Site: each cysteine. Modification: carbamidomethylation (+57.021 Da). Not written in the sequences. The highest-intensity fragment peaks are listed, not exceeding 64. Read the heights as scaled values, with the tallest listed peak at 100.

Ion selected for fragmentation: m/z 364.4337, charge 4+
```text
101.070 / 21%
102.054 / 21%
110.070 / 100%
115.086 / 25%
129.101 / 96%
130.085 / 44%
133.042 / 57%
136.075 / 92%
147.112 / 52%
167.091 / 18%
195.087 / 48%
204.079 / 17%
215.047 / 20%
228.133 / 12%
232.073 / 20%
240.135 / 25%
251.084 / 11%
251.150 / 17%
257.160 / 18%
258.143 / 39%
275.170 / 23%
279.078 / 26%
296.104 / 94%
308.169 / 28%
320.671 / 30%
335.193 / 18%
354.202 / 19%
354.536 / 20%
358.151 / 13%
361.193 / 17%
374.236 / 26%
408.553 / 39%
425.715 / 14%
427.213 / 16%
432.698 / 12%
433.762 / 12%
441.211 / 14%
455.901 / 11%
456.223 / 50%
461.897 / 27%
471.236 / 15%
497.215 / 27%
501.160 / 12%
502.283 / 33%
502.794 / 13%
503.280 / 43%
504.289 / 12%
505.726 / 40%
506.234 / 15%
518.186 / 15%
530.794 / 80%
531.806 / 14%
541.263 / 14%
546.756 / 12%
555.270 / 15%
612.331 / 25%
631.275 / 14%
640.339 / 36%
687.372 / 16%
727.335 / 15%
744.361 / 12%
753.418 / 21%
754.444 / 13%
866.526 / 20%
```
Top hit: ACYGHLLHEVQK
Match probability: 0.99
PTMs: only the fixed ones
Molecular formula: C64H99N19O18S
Monoisotopic mass: 1453.7136 Da
Precursor mass error: -5.4 ppm
Matched intensity: 65%
Backbone bonds with an ion: 11 of 11
Order taken from the database: none
Matched peaks: imm H at 110.070, y1-H2O at 129.101, imm Y at 136.075, y9^2 at 530.794, imm C(cam) at 133.042, y1 at 147.112, int GH at 195.087, y1-NH3 at 130.085, y4 at 503.280, y10^3 at 408.553, y2-NH3 at 258.143, y5 at 640.339, y8^2 at 502.283, y5^2 at 320.671, int GHL at 308.169, y11^3 at 461.897, y3 at 374.236, y10^2 at 612.331, y2 at 275.170, imm Q at 101.070, imm E at 102.054, y6 at 753.418, y9^3 iso1 at 354.536, b2 at 232.073, y9^3 at 354.202, y2-H2O at 257.160, int GH-CO at 167.091, y8^3 at 335.193, int HL at 251.150, a2 at 204.079, int YGH at 358.151, int VQ at 228.133, y7^2 at 433.762

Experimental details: Taxonomy: Homo sapiens. The proteins were cleaved with trypsin. Note that fragmentation was by HCD.